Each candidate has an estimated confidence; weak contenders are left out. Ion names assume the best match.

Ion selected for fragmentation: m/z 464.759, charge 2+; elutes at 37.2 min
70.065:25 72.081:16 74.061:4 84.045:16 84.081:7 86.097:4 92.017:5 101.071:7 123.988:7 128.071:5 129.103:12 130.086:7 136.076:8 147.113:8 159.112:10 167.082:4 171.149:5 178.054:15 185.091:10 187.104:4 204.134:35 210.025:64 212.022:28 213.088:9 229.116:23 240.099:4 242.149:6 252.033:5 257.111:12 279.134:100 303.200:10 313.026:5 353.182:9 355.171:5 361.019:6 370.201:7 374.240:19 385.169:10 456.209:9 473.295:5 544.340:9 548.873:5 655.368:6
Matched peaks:
m/z 204.134: y_2
m/z 229.116: a_2
m/z 374.240: y_4
m/z 84.045: imm E-H2O
m/z 72.081: imm V
m/z 257.111: b_2
m/z 129.103: y_1-H2O
m/z 303.200: y_3
m/z 385.169: b_3
m/z 544.340: y_6
m/z 456.209: b_4
m/z 147.113: y_1
m/z 84.081: imm K-NH3
m/z 101.071: imm Q
m/z 130.086: y_1-NH3
m/z 242.149: internal AVA
m/z 655.368: y_7-NH3
m/z 128.071: b_1
m/z 74.061: imm T
Possible peptides:
1. (+26)-TEQAVAVGK - probable, 85%
2. something unlisted - outside chance, 15%
Mods: an acetaldehyde adduct on the N-terminus
Intensity explained: 39%
Bond coverage: 8 of 8
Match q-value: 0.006
Organism: Streptococcus pneumoniae
Neutral mass: 927.503 Da
Order taken from the database: none

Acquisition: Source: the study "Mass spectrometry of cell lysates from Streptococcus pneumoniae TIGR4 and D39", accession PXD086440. Species in the dataset: Streptococcus pneumoniae TIGR4 and Streptococcus pneumoniae D39. The sample: strain: D39; genotype: wild type; material: cell lysate; extract: size-exclusion fractions 4-5, >10 kDa, SDS-PAGE band. Proteins were cut into peptides with trypsin. Instrument: Q Exactive HF; fragmentation: HCD.